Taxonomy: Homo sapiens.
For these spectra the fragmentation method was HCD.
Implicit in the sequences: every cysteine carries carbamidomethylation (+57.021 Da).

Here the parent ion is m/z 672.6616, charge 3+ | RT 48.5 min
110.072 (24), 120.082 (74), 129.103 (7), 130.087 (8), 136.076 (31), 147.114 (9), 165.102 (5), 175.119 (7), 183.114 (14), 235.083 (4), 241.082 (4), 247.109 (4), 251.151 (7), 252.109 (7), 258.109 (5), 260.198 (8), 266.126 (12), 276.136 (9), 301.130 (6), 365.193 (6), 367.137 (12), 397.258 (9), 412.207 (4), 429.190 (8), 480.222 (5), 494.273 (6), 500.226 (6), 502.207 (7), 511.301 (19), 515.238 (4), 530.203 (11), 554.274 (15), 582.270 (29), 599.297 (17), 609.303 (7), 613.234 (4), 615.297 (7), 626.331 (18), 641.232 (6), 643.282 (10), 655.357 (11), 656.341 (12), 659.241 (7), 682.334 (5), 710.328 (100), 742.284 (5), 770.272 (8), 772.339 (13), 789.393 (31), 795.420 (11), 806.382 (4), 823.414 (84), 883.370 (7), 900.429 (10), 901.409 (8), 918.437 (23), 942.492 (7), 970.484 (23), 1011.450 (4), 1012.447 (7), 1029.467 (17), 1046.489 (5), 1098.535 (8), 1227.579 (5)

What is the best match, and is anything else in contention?
(pyro)-QVAYHQLFQEYDNHIK, probability 99%

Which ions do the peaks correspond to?
147.114 = y1 | 260.198 = y2 | 397.258 = y3 | 511.301 = y4 | 626.331 = y5 | 789.393 = y6 | 918.437 = y7 | 1046.489 = y8 | 582.270 = b5 | 710.328 = b6 | 823.414 = b7 | 412.207 = b7(2+) | 970.484 = b8 | 1098.535 = b9 | 1227.579 = b10 | 129.103 = y1-18 | 130.087 = y1-17 | 494.273 = y4-17 | 609.303 = y5-17 | 900.429 = y7-18 | 901.409 = y7-17 | 1029.467 = y8-17 | 515.238 = y8-17(2+) | 806.382 = b7-17 | 183.114 = a2 | 554.274 = a5 | 682.334 = a6 | 795.420 = a7 | 942.492 = a8 | 251.151 = internal HI | 252.109 = internal NH | 258.109 = internal QE | 266.126 = internal HQ | 276.136 = internal FQ | 301.130 = internal YH | 365.193 = internal NHI | 367.137 = internal DNH | 429.190 = internal YHQ | 480.222 = internal DNHI | 500.226 = internal AYHQ | 530.203 = internal YDNH | 110.072 = H immonium | 120.082 = F immonium | 136.076 = Y immonium

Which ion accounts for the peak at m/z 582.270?
The peak at m/z 582.270 belongs to b5, i.e. the first 5 residues (QVAYH), charge 1+.

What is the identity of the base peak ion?
m/z 710.328 corresponds to b6, i.e. the first 6 residues (QVAYHQ), charge 1+.

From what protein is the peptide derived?
NF-kappa-B essential modulator (IKBKG, Q9Y6K9), residues 231 to 246.